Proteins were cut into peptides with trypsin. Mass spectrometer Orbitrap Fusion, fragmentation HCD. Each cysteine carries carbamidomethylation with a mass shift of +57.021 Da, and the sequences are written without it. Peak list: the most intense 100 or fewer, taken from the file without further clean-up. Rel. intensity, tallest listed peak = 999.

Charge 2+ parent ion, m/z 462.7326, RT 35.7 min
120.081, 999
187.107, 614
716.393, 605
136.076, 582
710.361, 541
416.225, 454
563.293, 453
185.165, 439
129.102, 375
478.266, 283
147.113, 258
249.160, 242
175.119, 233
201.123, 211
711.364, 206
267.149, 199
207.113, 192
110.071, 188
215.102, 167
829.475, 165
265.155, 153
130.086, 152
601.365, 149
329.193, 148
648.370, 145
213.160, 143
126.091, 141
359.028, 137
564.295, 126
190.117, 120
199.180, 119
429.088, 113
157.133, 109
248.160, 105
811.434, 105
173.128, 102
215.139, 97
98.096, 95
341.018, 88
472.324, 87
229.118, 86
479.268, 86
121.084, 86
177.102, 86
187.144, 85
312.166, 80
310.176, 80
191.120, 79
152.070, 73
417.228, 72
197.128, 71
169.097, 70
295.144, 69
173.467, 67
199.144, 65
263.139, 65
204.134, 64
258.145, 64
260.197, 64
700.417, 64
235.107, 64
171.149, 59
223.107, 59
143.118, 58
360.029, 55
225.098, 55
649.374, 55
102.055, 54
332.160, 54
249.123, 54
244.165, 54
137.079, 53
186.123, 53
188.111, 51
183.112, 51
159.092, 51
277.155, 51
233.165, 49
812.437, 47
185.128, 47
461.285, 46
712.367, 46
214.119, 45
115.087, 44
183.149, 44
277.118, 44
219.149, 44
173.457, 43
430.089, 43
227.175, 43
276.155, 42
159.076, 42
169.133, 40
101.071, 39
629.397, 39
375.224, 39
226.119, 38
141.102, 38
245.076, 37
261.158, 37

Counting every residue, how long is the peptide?
Length: 8 residues.

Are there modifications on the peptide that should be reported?
None.

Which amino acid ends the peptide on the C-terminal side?
The residue is arginine (R).

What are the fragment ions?
immonium F at 120.081, immonium F M+1 at 121.084, y1+ at 175.119, a2+ at 187.107, a2+ M+1 at 188.111, b2+ at 215.102, y3-NH3+ at 312.166, y3+ at 329.193, int(FSP) at 332.160, y4+ at 416.225, y4+ M+1 at 417.228, y5+ at 563.293, y5+ M+1 at 564.295, y6+ at 710.361, y6+ M+1 at 711.364, y6+ M+2 at 712.367

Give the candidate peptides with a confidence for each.
- DVFFSPGR 95%